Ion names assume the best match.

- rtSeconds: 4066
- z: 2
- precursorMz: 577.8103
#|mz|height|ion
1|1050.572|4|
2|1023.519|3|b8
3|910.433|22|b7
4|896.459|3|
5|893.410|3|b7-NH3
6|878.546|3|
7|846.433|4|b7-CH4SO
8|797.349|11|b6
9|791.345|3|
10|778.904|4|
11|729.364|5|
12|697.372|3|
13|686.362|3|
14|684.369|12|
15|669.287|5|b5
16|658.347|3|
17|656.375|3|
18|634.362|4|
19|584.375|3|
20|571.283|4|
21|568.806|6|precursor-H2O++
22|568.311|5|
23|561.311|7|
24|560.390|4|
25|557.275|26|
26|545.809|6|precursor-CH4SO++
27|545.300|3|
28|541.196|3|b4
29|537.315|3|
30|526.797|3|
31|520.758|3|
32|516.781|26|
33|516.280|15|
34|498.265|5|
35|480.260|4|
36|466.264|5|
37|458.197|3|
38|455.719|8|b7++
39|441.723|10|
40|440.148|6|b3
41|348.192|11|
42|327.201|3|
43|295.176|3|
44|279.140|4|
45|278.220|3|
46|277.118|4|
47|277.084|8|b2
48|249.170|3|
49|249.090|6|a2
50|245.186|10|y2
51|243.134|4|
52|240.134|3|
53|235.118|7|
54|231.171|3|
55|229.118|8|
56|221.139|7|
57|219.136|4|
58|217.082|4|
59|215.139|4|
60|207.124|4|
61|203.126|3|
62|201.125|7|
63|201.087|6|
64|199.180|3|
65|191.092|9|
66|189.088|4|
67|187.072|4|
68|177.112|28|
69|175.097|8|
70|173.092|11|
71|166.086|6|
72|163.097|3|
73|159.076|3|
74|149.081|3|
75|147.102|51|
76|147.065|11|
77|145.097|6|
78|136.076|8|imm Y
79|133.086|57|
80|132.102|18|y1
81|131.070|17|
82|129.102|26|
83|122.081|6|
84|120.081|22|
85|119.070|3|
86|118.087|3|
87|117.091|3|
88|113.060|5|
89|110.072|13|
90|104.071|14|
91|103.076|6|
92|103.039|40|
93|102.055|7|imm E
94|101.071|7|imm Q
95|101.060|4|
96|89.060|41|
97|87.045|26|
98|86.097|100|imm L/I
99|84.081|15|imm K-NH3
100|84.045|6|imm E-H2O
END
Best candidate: M(+15.99)EYTKQLIL
Match confidence: very strong, 99%
Modified residues: oxidation on M1
Molecular formula: C52H87N11O16S
Calculated monoisotopic mass: 1153.6053 Da
Bond coverage: 7 of 8
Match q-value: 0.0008
Organism: Homo sapiens

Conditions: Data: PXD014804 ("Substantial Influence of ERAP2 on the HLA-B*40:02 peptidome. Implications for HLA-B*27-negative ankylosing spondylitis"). Sample: Homo sapiens. Digestion: none; peptides measured without protease treatment. Spectra were acquired by HCD fragmentation; the instrument was Q Exactive.